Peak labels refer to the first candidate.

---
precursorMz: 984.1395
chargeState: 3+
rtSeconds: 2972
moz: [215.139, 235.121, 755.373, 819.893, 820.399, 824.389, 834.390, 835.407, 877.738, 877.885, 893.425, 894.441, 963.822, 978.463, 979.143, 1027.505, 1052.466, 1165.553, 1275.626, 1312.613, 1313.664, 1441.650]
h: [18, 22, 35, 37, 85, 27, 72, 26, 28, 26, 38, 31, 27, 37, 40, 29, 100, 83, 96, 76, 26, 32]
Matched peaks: y7+ = 834.390; y8+ +W(diox) = 1052.466; y9+ +L = 1165.553; y10+ +F = 1312.613; y11+ +E = 1441.650; b9+ = 1027.505; b11+ +TF = 1275.626; b13++ +PH = 755.373; b14++ +E = 819.893; b15++ +F = 893.425; a2+ = 215.139; p-NH3+++ = 978.463; internal PH = 235.121
Top hit: ELESSRPVETFPHEFLW(diox)TEEVNSR, about even

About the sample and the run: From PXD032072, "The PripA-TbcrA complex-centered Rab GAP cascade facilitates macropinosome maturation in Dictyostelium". In terms of species, the sample is from Dictyostelium discoideum. Proteins were digested with trypsin. Spectra were acquired by HCD fragmentation; the instrument was Q Exactive.